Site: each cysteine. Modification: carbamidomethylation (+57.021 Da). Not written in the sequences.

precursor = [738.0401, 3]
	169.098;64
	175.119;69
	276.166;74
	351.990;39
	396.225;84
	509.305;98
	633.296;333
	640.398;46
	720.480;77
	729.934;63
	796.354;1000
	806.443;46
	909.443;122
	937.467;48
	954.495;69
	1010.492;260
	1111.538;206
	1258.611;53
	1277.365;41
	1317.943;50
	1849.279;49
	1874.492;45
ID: PALNILSNMFTTIYNNETR
Confidence: 99%
Modified residues: none
Molecular formula: C97H154N26O31S
Error: -0.4 ppm
Explained intensity: 82%
Bonds covered: 11 of 18
Source protein: Small ribosomal subunit protein uS8 (rps8p, A0A060HD85)
Protein positions: 2-20
Precursor neutral mass: 2211.098 Da
Order not fixed by the main ion series: P1-A2, L3-N4, L6-M9, N15-E17
Peak annotations:
m/z 169.098: b2
m/z 175.119: y1
m/z 276.166: y2
m/z 396.225: b4
m/z 509.305: b5
m/z 633.296: y5
m/z 796.354: y6
m/z 806.443: b8-NH3
m/z 909.443: y7
m/z 1010.492: y8
m/z 1111.538: y9
m/z 1258.611: y10

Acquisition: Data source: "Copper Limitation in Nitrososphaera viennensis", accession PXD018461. The sample was obtained from Nitrososphaera viennensis EN76. Sample conditions: strain: EN76; material: cells; treatment: copper limitation (TETA chelator); time: 13 days; extract: TRIzol protein extract. Protease for the digest: trypsin. Spectra from Q Exactive Plus. Fragments with a clear isotope pattern were recalculated as singly charged ions.